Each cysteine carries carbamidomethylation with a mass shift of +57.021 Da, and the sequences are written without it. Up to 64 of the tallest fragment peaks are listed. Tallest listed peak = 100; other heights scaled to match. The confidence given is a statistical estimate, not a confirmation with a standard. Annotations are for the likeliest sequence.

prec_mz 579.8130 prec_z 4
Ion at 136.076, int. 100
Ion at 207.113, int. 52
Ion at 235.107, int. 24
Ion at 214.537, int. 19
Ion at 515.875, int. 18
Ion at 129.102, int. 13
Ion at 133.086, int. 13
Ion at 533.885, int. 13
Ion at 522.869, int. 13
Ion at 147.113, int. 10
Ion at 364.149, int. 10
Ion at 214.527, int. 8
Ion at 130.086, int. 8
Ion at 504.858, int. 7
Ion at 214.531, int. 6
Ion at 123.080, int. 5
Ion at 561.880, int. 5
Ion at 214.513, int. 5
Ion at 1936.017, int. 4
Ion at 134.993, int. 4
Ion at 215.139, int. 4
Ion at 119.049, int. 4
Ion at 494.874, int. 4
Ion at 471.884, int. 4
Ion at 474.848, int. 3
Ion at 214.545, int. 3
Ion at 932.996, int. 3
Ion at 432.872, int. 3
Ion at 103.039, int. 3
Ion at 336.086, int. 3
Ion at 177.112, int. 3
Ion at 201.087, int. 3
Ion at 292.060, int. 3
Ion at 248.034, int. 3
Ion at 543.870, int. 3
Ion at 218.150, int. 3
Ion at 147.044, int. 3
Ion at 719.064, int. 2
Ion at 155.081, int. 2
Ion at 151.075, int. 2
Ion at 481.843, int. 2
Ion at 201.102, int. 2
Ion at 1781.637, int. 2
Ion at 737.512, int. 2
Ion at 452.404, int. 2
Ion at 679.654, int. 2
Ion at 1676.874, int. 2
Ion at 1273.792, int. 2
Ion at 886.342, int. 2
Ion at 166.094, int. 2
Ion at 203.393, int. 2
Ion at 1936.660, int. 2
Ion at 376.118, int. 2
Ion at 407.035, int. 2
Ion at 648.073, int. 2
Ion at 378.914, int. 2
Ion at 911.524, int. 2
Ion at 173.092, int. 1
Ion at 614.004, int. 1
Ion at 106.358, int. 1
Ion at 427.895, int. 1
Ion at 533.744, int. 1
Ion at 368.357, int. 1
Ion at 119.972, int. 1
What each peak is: 147.113 y1 +K, 218.150 y2 +A, 614.004 y17^3+, 235.107 b2 +YA, 364.149 b3 +E, 129.102 y1-H2O, 130.086 y1-NH3, 207.113 a2, 173.092 internal-AE-CO, 201.087 internal-AE, 136.076 imm. Y
Plausible peptides: {"YAEILADRGELDRIIQAGNAK": "highly likely, 90%"}
Modified residues: none
Calculated mass: 2315.2234 Da
Mass error: -0.2 ppm
Matched intensity: 52%
Taxon: Synechocystis sp.
Residues the ladder does not order: Y1-A2, L5-N19

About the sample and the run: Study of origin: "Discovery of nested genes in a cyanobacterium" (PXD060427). Organism of origin: Synechocystis sp. PCC 6803. Experimental condition: strain: PCC 6803; material: cells; genotype: wild type with plasmid pVZ322S expressing Slr1079-3xFLAG; treatment: bait: Slr1079-3xFLAG; time: 24 h after rhamnose induction; medium: CD medium (high-density cultivation); extract: anti-FLAG co-immunoprecipitation eluate. For digestion, trypsin was used. These spectra were measured on Q Exactive HF. Note that fragments of known charge are reported as if singly charged.